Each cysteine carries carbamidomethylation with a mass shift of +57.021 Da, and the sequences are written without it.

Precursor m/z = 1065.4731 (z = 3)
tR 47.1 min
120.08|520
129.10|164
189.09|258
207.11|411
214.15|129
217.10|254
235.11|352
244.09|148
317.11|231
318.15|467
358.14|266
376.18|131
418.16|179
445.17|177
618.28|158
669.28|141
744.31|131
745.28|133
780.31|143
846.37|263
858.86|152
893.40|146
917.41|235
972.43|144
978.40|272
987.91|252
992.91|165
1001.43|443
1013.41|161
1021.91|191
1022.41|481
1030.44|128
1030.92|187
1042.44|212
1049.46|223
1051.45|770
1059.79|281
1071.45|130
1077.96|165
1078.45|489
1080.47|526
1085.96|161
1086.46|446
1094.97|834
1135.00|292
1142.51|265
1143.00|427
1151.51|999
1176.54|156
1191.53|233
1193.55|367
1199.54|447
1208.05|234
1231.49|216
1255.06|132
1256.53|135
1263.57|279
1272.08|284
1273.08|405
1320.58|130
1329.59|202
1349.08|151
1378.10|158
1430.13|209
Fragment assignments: y3 +NDK = 376.18, y5 +NQ = 618.28, y7 +NN = 846.37, y8 +A = 917.41, y9 +Y = 1080.47, y10 +I = 1193.55, y19^2 = 1051.45, y20^2 +S = 1094.97, y21^2 +I = 1151.51, y22^2 +I = 1208.05, y23^2 +Q = 1272.08, y24^2 +D = 1329.59, y26^2 +SN = 1430.13, b2 +FS = 235.11, b7 = 780.31, b8 +I = 893.40, y1-18 = 129.10, y10-17 = 1176.54, y19-18^2 = 1042.44, y20-18^2 = 1085.96, y20-17^2 = 1086.46, y21-18^2 = 1142.51, y21-17^2 = 1143.00, y22-17^2 = 1199.54, y23-17^2 = 1263.57, y24-18^2 = 1320.58, y25-17^2 = 1378.10, b2-18 = 217.10, b3-18 = 318.15, a2 = 207.11, precursor-17^3 = 1059.79, internal ST = 189.09, internal DQ = 244.09, internal SND = 317.11, internal NDQ = 358.14, internal TSND = 418.16, internal SNDQ = 445.17, imm. F = 120.08
Proposed sequence: FSTSNDQIISPASQMALGDIYANNNQNDK with a calcium ion in place of two protons (+37.947 Da); the site is not settled, 90%
Neutral mass: 3193.397 Da

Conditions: Source organism: Prevotella intermedia ATCC 25611 = DSM 20706. The protein sample was treated with trypsin for digestion. Instrument for these spectra: Orbitrap Fusion Lumos.